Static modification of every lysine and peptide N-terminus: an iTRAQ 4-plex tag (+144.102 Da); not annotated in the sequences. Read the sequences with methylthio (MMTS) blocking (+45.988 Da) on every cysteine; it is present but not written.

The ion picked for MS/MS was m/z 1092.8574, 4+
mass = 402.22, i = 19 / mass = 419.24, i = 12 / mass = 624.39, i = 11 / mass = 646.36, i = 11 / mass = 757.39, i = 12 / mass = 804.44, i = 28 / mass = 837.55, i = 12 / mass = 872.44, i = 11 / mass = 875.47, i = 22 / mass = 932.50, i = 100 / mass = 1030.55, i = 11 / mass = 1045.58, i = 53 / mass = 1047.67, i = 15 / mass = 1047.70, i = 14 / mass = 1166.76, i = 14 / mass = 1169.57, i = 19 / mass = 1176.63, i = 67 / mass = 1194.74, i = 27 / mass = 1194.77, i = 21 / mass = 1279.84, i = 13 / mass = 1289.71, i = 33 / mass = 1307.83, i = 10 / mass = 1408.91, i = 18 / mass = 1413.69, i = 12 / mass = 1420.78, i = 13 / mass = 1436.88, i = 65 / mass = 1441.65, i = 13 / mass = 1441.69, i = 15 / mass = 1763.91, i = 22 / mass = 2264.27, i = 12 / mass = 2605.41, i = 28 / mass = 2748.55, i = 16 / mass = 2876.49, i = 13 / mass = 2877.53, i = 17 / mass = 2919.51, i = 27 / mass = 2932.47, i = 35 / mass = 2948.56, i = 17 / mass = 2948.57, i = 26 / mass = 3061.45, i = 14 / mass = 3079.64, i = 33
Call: VAIGRPVPIFIEPNAEFRLPEDSGQAMIMIGAGTGVAPFR
Confidence in the match: highly likely, 90%
Elemental formula: C195[13C]3H315N52[15N]O54S2
Explained intensity: 74%
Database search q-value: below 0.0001
Order not shown by the fragments: V1-V7, P8-I9, P13-L19, P20-D22, S23-Q25, G33-T34, G35-A37, P38-R40
Peak annotations:
mass = 402.22, i = 19, id = y3-NH3 / mass = 419.24, i = 12, id = y3 / mass = 624.39, i = 11, id = b5-NH3 / mass = 646.36, i = 11, id = y6 / mass = 757.39, i = 12, id = ? / mass = 804.44, i = 28, id = y8 / mass = 837.55, i = 12, id = b7 / mass = 872.44, i = 11, id = ? / mass = 875.47, i = 22, id = y9 / mass = 932.50, i = 100, id = y10 / mass = 1030.55, i = 11, id = ? / mass = 1045.58, i = 53, id = y11 / mass = 1047.67, i = 15, id = b9 / mass = 1047.70, i = 14, id = ? / mass = 1166.76, i = 14, id = ? / mass = 1169.57, i = 19, id = ? / mass = 1176.63, i = 67, id = y12 / mass = 1194.74, i = 27, id = b10 / mass = 1194.77, i = 21, id = ? / mass = 1279.84, i = 13, id = a11 / mass = 1289.71, i = 33, id = y13 / mass = 1307.83, i = 10, id = b11 / mass = 1408.91, i = 18, id = ? / mass = 1413.69, i = 12, id = ? / mass = 1420.78, i = 13, id = ? / mass = 1436.88, i = 65, id = b12 / mass = 1441.65, i = 13, id = ? / mass = 1441.69, i = 15, id = ? / mass = 1763.91, i = 22, id = y18 / mass = 2264.27, i = 12, id = b19 / mass = 2605.41, i = 28, id = b22 / mass = 2748.55, i = 16, id = ? / mass = 2876.49, i = 13, id = ? / mass = 2877.53, i = 17, id = b25 / mass = 2919.51, i = 27, id = ? / mass = 2932.47, i = 35, id = y28 / mass = 2948.56, i = 17, id = ? / mass = 2948.57, i = 26, id = b26 / mass = 3061.45, i = 14, id = y29 / mass = 3079.64, i = 33, id = b27

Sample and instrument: Species sampled: Acidithiobacillus ferrooxidans ATCC 53993. Sample conditions: strain: ATCC 53993; material: cells; itraq mix: control (114), adapted to 100 mM CdSO4 (115), 60 min shock in 75 mM CdSO4 (116). Protease: trypsin. Acquisition instrument: TripleTOF 5600.